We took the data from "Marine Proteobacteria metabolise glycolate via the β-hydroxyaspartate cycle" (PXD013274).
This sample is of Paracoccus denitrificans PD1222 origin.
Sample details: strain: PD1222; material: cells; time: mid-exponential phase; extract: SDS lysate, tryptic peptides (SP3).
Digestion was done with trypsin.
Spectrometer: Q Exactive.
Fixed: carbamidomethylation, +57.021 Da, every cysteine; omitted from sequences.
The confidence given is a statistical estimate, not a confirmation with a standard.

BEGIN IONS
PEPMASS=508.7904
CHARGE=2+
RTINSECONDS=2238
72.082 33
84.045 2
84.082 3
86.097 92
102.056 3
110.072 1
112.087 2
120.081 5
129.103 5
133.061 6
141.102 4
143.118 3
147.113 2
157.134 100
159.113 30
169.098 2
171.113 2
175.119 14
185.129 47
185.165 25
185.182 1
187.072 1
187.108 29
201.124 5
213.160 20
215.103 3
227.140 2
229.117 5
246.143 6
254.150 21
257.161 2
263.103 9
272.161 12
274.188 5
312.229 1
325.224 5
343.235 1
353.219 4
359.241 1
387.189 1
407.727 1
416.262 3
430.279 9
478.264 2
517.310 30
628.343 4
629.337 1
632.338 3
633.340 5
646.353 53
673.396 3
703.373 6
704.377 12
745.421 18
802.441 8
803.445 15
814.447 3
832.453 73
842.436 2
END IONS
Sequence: ALSVESGVVR, probability 0.99
Chemical formula: C43H77N13O15; Calculated monoisotopic mass: 1015.5662 Da; Precursor error: +0.0 ppm; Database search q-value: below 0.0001; Protein's organism: Paracoccus denitrificans; Measured neutral mass: 1015.566 Da
Peak assignments: {"imm V": 72.082, "imm E-H2O": 84.045, "imm L/I": 86.097, "imm E": 102.056, "imm R-NH3": 112.087, "a2": 157.134, "SV-CO internal": 159.113, "SV-H2O internal": 169.098, "y1": 175.119, "b2": 185.129, "SV internal": 187.108, "LS internal": 201.124, "VE internal": 229.117, "b3-H2O": 254.150, "y2-NH3": 257.161, "b3": 272.161, "y2": 274.188, "b4-H2O": 353.219, "y8-H2O^2": 407.727, "y4": 430.279, "y5": 517.310, "y6-H2O": 628.343, "y6": 646.353, "y7": 745.421, "y8-H2O": 814.447, "y8": 832.453}
Likely interfering peptide: VLVATDVAAR, charge 2, m/z 507.80; its peaks: b2 213.160, b3 312.229, y4 416.262, y6 632.338, y7 703.373, y8 802.441